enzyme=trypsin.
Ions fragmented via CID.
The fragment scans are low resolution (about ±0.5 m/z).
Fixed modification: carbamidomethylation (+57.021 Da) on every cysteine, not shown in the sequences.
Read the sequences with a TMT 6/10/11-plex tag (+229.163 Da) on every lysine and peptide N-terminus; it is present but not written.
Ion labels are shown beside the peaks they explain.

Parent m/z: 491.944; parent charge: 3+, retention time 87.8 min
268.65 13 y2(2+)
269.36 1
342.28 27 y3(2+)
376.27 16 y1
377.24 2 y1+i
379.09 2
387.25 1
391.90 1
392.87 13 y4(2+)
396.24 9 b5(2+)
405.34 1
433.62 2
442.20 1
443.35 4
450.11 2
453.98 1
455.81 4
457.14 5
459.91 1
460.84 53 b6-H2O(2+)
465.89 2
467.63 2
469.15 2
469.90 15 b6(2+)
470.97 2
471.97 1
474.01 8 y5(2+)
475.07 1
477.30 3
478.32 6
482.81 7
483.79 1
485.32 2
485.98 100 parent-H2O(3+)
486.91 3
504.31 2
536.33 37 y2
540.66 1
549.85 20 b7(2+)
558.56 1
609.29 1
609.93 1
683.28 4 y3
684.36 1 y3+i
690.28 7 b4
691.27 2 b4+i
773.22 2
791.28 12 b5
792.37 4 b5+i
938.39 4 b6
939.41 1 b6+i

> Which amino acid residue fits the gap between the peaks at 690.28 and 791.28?
Delta = 101.00; match: threonine (T) (residue mass 101.05).

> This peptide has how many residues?
Number of residues: 8.

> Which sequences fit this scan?
#1 ISPYTFCK 99%